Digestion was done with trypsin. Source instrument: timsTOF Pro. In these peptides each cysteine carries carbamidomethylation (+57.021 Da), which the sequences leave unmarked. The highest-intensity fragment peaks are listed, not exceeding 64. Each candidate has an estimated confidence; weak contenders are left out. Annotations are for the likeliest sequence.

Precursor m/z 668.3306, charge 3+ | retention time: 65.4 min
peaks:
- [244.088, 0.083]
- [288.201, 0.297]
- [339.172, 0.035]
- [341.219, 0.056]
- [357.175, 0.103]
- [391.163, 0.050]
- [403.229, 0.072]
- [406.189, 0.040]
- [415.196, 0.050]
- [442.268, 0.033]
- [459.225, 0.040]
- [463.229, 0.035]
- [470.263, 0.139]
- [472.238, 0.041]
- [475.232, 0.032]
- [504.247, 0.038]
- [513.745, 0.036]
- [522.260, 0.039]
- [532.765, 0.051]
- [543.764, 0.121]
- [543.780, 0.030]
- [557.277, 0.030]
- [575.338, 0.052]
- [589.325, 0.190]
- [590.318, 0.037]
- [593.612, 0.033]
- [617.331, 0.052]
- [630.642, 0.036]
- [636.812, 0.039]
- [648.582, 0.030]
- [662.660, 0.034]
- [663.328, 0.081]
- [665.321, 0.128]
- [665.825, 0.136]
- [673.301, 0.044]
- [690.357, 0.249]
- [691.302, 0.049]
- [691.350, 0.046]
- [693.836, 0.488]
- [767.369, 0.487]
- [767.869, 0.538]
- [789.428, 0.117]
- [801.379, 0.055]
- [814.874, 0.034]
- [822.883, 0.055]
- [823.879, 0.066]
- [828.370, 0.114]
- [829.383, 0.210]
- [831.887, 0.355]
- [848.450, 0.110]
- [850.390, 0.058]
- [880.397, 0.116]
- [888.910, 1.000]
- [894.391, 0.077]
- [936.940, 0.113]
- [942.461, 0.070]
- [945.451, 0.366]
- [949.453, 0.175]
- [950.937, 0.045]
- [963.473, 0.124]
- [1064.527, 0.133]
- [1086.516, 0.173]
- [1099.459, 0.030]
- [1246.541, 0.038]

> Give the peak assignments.
y2: 288.201
y3: 403.229
y5: 690.357
y6: 789.428
y7: 949.453
y7²⁺: 475.232
y8: 1086.516
y8²⁺: 543.764
y10²⁺: 636.812
y11²⁺: 665.321
y12²⁺: 693.836
y13²⁺: 767.369
y14²⁺: 831.887
y15²⁺: 888.910
y16²⁺: 945.451
y16³⁺: 630.642
b3: 341.219
b4: 470.263
b5: 617.331
y14-H2O²⁺: 822.883
y15-NH3²⁺: 880.397
y16-NH3²⁺: 936.940
b8-NH3: 801.379
a4: 442.268
prec-NH3³⁺: 662.660
internal-LNE: 357.175
internal-NEF: 391.163
internal-WDI: 415.196
internal-LNEF: 504.247
y11²⁺ 13C: 665.825
y13²⁺ 13C: 767.869

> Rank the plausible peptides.
ILNEFGGSVHCVTWDIR
Probability correct: 99%
Other possibilities: none found